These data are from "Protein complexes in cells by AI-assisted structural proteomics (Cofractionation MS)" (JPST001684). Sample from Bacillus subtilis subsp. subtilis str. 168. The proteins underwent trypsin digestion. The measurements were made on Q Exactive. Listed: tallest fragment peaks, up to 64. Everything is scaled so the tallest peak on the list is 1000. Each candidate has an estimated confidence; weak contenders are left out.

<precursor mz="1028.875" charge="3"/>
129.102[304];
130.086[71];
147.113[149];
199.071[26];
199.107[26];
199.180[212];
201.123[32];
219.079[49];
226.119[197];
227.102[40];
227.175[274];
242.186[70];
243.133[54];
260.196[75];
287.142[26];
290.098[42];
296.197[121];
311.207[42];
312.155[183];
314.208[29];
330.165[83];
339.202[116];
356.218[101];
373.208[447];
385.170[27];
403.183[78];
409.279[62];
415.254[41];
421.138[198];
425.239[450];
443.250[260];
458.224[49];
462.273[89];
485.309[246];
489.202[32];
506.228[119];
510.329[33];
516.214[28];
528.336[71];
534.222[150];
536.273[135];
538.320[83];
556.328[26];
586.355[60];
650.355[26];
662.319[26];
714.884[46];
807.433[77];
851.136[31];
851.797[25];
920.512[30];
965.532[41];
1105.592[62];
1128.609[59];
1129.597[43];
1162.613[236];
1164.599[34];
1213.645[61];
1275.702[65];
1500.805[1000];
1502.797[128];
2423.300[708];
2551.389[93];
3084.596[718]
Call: MSSDLKPDQLLTIVDREVSLEETPGALK 90%
Calculated mass: 3083.6060 Da | Matched intensity: 45% | Bond coverage: 9 of 27 | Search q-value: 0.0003 | Protein: Putative quinone oxidoreductase YhfP (yhfP, O07615) | Position in protein: 288-315 | Neutral mass: 3083.603 Da | Order not fixed by the main ion series: M1-S2, S3-D4, P7-D15, R16-E22, P24-A26
Matched peaks: 129.102 (y1-18), 130.086 (y1-17), 147.113 (y1), 219.079 (b2), 226.119 (internal-PGA), 242.186 (y2-18), 260.196 (y2), 290.098 (internal-SSD), 312.155 (internal-SLE-18), 314.208 (y3-17), 330.165 (internal-SLE), 339.202 (internal-PGAL), 385.170 (internal-ETPG), 403.183 (internal-SSDL), 421.138 (b4), 485.309 (y5), 506.228 (a5), 516.214 (b5-18), 534.222 (b5), 586.355 (y6), 662.319 (b6), 714.884 (y13^2+), 2423.300 (y22), 2551.389 (y23), 3084.596 (precursor)